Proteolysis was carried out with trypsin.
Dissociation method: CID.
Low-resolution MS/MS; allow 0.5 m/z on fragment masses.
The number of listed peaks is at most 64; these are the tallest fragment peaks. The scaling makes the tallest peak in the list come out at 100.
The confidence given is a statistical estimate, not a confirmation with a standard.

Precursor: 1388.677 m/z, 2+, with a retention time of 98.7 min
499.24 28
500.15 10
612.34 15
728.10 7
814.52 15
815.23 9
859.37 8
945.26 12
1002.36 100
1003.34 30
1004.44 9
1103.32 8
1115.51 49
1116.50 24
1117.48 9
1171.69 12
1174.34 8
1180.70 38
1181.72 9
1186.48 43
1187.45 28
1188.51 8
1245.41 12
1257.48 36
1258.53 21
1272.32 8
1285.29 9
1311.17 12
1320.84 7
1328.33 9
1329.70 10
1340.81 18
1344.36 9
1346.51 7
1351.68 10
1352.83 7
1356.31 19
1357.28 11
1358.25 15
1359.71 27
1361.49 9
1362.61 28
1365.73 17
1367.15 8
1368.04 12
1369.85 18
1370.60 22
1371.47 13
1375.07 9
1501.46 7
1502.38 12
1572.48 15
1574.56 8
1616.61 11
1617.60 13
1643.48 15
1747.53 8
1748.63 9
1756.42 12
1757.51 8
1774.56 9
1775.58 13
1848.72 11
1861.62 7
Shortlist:
* TDSIPVDAETMDMLAALGMSDLPGVVK 99%
Mods: none | Formula: C118H198N28O42S3 | Share of listed intensity explained: 53% | Bond coverage: 12 of 26
Peak labels: 499.24 -> y5, 500.15 -> y5+i, 612.34 -> y6, 728.10 -> b7, 945.26 -> y9, 1002.36 -> y10, 1003.34 -> y10+i, 1115.51 -> y11, 1116.50 -> y11+i, 1180.70 -> y23(2+), 1186.48 -> y12, 1187.45 -> y12+i, 1257.48 -> y13, 1258.53 -> y13+i, 1370.60 -> y14, 1371.47 -> y14+i, 1501.46 -> b14-H2O, 1572.48 -> b15-H2O, 1616.61 -> y16, 1617.60 -> y16+i, 1774.56 -> b17, 1848.72 -> y18